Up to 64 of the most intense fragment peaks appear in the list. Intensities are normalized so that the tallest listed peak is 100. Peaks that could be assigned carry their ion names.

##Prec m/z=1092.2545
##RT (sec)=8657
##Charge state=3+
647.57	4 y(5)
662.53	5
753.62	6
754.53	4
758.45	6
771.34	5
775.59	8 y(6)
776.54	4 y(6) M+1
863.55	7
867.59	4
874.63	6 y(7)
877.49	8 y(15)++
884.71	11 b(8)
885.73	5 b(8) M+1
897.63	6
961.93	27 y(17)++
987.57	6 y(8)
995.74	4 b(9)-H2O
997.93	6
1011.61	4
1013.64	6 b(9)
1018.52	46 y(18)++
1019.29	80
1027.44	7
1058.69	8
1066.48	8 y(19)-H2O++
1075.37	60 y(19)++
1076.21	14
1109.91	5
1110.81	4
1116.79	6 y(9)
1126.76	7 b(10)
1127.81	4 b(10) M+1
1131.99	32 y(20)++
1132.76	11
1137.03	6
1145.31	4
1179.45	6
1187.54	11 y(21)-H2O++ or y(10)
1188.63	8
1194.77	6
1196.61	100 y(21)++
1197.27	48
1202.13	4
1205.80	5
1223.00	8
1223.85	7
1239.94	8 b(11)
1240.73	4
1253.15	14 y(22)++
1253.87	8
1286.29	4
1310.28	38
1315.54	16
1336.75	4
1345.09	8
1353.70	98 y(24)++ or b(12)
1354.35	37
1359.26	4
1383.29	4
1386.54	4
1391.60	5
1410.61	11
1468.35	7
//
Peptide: LDLDISNIELINPATSELK(+8)AELVQSFVER(+10) (very high)
Modified residues: a heavy SILAC label on K19 and a heavy SILAC label on R29 | Molecular formula: C132[13C]12H238N30[15N]6O49 | Calculated mass: 3273.7463 Da | Matched intensity: 53% | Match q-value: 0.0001 | Protein: Phosphate acetyltransferase (pta, P65862) | Position in protein: 60-88 | Precursor neutral mass: 3273.742 Da

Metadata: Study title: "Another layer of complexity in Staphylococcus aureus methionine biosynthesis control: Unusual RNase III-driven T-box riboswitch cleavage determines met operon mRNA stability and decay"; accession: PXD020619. Origin (species): Staphylococcus aureus subsp. aureus str. Newman. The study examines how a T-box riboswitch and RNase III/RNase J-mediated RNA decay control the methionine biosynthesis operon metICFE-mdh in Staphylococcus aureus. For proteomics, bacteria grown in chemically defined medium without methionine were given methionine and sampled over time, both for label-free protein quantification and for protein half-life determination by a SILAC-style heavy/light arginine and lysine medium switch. Enzyme: trypsin. MS2 fragmentation method: CID. The fragment scans are low resolution (about ±0.5 m/z).